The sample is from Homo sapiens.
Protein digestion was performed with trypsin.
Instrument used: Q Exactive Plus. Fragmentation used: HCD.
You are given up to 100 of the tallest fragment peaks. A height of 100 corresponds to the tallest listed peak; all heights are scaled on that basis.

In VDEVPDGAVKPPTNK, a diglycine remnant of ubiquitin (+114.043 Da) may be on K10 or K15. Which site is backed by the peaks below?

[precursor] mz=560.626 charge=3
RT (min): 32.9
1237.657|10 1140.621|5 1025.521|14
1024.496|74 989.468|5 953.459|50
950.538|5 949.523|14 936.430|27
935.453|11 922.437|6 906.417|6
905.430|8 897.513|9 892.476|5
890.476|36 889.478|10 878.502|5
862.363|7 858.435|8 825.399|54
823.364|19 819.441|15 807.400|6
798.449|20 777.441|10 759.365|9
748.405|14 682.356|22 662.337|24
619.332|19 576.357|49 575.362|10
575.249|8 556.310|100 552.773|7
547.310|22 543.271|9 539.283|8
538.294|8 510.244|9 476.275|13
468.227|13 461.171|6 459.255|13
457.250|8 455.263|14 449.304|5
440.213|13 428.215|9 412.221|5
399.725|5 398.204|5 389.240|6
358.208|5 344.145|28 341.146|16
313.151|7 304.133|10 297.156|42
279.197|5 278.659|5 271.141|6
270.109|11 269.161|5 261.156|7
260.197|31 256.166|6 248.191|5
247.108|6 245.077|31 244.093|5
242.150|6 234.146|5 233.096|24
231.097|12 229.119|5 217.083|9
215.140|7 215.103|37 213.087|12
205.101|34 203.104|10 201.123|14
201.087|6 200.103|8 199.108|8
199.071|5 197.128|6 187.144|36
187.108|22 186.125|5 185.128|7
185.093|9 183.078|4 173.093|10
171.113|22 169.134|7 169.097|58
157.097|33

The modification is located at K10, i.e. VDEVPDGAVK[GG]PPTNK. ion(s): y5++ at 278.659, y4+ at 459.255 and y5+ at 556.310 | fits: K10 | does not fit: K15.

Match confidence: very strong
Fragment assignments:
* 173.093 = y3-NH3++
* 187.108 = a2+
* 215.103 = b2+
* 244.093 = int DGA
* 261.156 = y2+
* 270.109 = int PDG
* 278.659 = y5++
* 313.151 = int PTN
* 341.146 = int PDGA
* 344.145 = b3+
* 399.725 = y6++
* 440.213 = int PDGAV
* 459.255 = y4+
* 538.294 = y5-H2O+
* 539.283 = y5-NH3+
* 556.310 = y5+
* 619.332 = y11++
* 682.356 = int PDGAVK[GG]
* 798.449 = y6+
* 897.513 = y7+
* 950.538 = y8-H2O+
* 1237.657 = y11+